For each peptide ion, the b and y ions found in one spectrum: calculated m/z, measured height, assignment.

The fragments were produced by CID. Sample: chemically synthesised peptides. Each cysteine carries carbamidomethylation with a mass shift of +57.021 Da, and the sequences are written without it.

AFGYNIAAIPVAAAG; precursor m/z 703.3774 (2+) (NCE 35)
218.114=1 y3
219.113=1 b2
276.134=1 b3
289.151=1 y4
388.219=1 y5
439.198=1 b4
485.272=63 y6
553.241=1 b5
598.356=24 y7
666.325=100 b6
669.393=5 y8
737.362=5 b7
740.430=15 y9
808.399=22 b8
853.514=1 y10
921.483=71 b9
967.557=1 y11
1018.536=1 b10
1117.604=4 b11
1130.620=1 y12
1187.642=1 y13
1188.641=2 b12
1259.678=4 b13

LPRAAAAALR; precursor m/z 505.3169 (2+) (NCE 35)
175.119=49 y1
211.144=4 b2
251.161=1 y5²⁺
255.163=1 b5²⁺
288.203=4 y2
290.682=1 b6²⁺
322.198=4 y7²⁺
326.200=3 b7²⁺
359.240=6 y3
361.719=6 b8²⁺
367.245=14 b3
400.248=74 y8²⁺
418.261=2 b9²⁺
430.277=11 y4
438.282=6 b4
448.775=28 y9²⁺
501.314=8 y5
509.319=1 b5
572.352=29 y6
580.357=8 b6
643.389=100 y7
651.394=23 b7
722.431=83 b8
799.490=2 y8
835.515=95 b9
896.542=1 y9

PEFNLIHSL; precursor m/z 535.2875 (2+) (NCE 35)
219.134=12 y2
227.103=44 b2
235.142=1 y4²⁺
348.706=1 y6²⁺
356.193=54 y3
374.171=17 b3
422.240=1 y7²⁺
426.224=70 b7²⁺
469.277=100 y4
469.740=100 b8²⁺
488.214=11 b4
582.361=12 y5
601.298=26 b5
696.404=19 y6
714.382=34 b6
843.472=87 y7
851.441=22 b7
938.473=2 b8
972.515=11 y8

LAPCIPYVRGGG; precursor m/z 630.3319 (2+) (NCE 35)
185.128=1 b2
190.082=1 y3
282.181=1 b3
304.661=1 y6²⁺
346.183=1 y4
353.188=1 y7²⁺
409.730=1 y8²⁺
442.212=1 b4
445.252=1 y5
489.745=1 y9²⁺
535.794=1 b9²⁺
538.271=100 y10²⁺
555.296=6 b5
564.305=1 b10²⁺
573.790=1 y11²⁺
592.816=1 b11²⁺
608.315=1 y6
652.349=1 b6
705.368=12 y7
815.412=1 b7
818.452=1 y8
914.480=1 b8
978.483=1 y9
1070.582=1 b9
1075.535=2 y10
1146.572=1 y11